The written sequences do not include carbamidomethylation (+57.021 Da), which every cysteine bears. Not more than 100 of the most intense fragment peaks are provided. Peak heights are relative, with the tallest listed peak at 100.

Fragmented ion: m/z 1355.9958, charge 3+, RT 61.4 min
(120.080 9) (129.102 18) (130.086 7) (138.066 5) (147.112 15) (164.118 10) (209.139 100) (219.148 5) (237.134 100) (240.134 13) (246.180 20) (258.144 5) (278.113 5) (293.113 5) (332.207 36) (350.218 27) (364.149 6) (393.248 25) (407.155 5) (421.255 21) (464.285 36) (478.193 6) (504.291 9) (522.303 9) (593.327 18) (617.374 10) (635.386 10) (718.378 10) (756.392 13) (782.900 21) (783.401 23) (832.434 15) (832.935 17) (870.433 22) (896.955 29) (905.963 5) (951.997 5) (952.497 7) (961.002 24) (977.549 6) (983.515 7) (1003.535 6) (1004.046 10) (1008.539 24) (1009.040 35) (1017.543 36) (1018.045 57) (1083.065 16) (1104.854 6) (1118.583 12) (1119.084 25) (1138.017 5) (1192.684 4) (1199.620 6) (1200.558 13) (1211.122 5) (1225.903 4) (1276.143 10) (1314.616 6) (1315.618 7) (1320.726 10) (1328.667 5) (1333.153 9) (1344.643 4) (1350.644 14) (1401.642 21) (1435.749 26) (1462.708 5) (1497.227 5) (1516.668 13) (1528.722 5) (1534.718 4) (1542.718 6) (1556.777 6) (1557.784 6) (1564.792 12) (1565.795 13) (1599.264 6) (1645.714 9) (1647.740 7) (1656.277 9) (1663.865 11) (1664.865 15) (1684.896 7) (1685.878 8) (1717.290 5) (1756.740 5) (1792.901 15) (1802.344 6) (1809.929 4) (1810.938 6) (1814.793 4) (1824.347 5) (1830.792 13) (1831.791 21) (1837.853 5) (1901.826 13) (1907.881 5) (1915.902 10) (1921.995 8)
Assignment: HVLATLGERLTEDEVEKLMAGQEDSNGCINYEAFVK
Assignment confidence: 0.99
Other possibilities: none close
Mods: only the fixed ones | Elemental formula: C174H277N47O61S2 | Calculated mass: 4064.9459 Da | Mass error: +4.8 ppm | Bond coverage: 28 of 35 | Protein match: Myosin light chain 3 (MYL3, P08590) | Location: 155-190 | Species: Homo sapiens
Annotation: imm F 120.080, y1-H2O+ 129.102, y1-NH3+ 130.086, y1+ 147.112, a2+ 209.139, b2+ 237.134, int EK-H2O 240.134, y2+ 246.180, int EK 258.144, int NY 278.113, int YE 293.113, b3-H2O+ 332.207, b3+ 350.218, int YEA 364.149, y3+ 393.248, int NYE 407.155, b4+ 421.255, y4+ 464.285, int NYEA 478.193, b5-H2O+ 504.291, b5+ 522.303, y5+ 593.327, b6-H2O+ 617.374, b6+ 635.386, b13++ 718.378, y6+ 756.392, b14++ 782.900, b14++ 13C 783.401, b15++ 832.434, b15++ 13C 832.935, y7+ 870.433, b16++ 896.955, b17-H2O++ 951.997, b17-NH3++ 952.497, b17++ 961.002, b9+ 977.549, y8+ 983.515, b18-H2O++ 1008.539, b18-NH3++ 1009.040, b18++ 1017.543, b18++ 13C 1018.045, b19++ 1083.065, b20++ 1118.583, b20++ 13C 1119.084, y10+ 1200.558, b22++ 1211.122, y11+ 1314.616, y11+ 13C 1315.618, b12+ 1320.726, b24++ 1333.153, y12+ 1401.642, b13+ 1435.749, y13+ 1516.668, b14+ 1564.792, b14+ 13C 1565.795, y14+ 1645.714, b15+ 1663.865, b15+ 13C 1664.865, y15-NH3+ 1756.740, b16+ 1792.901, y16+ 1830.792, y16+ 13C 1831.791, y17+ 1901.826

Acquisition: Taxon: Homo sapiens. Experimental condition: clinical group: histologically normal; time: fetal; material: heart; extract: basic reversed-phase peptide fractionation; method: basic reversed-phase fractionation, LTQ Orbitrap Elite; fraction: 07. The proteins had been digested by trypsin. Fragmentation type: HCD.